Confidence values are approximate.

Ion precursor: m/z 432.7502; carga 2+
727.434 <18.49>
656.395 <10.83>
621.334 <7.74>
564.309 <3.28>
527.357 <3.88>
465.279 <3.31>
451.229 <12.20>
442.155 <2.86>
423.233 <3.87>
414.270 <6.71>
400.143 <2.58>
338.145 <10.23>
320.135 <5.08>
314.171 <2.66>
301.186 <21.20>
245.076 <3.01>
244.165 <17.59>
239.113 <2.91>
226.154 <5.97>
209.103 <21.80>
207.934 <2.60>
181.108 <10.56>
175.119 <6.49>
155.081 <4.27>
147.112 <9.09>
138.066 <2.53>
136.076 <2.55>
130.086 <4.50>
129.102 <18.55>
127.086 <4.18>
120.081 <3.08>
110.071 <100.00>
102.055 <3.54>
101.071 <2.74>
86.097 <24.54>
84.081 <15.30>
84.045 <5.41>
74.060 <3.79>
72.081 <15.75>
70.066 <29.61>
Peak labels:
* 147.112 = y1
* 244.165 = y2
* 301.186 = y3
* 414.270 = y4
* 527.357 = y5
* 656.395 = y6
* 727.434 = y7
* 209.103 = b2
* 338.145 = b3
* 451.229 = b4
* 564.309 = b5
* 621.334 = b6
* 129.102 = y1-H2O
* 130.086 = y1-NH3
* 226.154 = y2-H2O
* 320.135 = b3-H2O
* 181.108 = a2
* 423.233 = a4
* 127.086 = internal GP-CO
* 155.081 = internal GP
* 314.171 = internal AEI
* 70.066 = immonium P
* 84.045 = immonium E-H2O
* 84.081 = immonium K-NH3
* 86.097 = immonium L/I
* 102.055 = immonium E
* 110.071 = immonium H
Best candidate: HAEIIGPK (99%)
Formula: C39H65N11O11; Calculated mass: 863.4865 Da; Bonds covered: 7 of 7; Observed mass: 863.486 Da; Residues whose order the peaks leave open: none

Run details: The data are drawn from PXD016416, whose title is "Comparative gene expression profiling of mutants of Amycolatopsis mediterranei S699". Derived from Amycolatopsis mediterranei S699. Conditions of this sample: material: cells. Protease used: trypsin. Recorded on Q Exactive.